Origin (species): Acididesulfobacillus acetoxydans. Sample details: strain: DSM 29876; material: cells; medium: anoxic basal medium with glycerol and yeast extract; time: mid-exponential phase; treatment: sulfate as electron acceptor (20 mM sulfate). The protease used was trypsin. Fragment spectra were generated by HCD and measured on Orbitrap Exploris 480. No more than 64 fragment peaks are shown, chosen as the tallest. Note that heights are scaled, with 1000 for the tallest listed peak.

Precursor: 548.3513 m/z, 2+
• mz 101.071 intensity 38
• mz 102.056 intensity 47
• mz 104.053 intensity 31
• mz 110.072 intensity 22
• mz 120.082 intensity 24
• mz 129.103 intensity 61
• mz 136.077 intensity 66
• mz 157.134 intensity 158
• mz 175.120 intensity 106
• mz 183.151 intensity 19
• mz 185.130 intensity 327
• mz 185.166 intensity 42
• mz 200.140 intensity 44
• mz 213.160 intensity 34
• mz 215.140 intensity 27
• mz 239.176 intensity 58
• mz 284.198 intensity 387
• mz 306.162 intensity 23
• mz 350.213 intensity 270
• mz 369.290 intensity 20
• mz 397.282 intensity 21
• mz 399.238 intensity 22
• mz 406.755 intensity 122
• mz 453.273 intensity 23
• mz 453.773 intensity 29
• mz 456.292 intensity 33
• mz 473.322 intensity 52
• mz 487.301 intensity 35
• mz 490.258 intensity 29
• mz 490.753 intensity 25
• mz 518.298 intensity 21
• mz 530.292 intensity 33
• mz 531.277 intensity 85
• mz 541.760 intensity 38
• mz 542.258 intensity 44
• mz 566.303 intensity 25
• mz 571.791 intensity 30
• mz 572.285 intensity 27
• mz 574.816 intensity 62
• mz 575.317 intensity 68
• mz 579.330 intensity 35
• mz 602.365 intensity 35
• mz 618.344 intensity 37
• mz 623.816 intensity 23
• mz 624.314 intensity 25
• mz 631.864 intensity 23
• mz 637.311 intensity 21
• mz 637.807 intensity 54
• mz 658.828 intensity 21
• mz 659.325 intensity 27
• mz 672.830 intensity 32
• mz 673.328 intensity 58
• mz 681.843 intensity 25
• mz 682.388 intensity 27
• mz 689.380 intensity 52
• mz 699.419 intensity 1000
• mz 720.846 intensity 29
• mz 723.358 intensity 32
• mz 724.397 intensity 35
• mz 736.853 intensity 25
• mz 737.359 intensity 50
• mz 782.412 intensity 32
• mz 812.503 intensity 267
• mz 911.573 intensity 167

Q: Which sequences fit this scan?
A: ALVLPELKGR
Certainty: 99%

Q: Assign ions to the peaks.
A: imm. E 102.056; a2 157.134; y1 175.120; b2 185.130; int. LV-28 185.166; int. LV 213.160; b3 284.198; y6(2+) 350.213; a4 369.290; b4 397.282; y7(2+) 406.755; int. LPEL 453.273; y8(2+) 456.292; y4 473.322; y5 602.365; y6-17 682.388; y6 699.419; y7 812.503; y8 911.573

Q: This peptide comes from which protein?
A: Glyceraldehyde-3-phosphate dehydrogenase (DEACI_2591, A0A8S0X5T8), residues 218 to 227.

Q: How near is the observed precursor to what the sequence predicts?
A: The calculated m/z comes out at 548.3479, for an error of +6.3 ppm.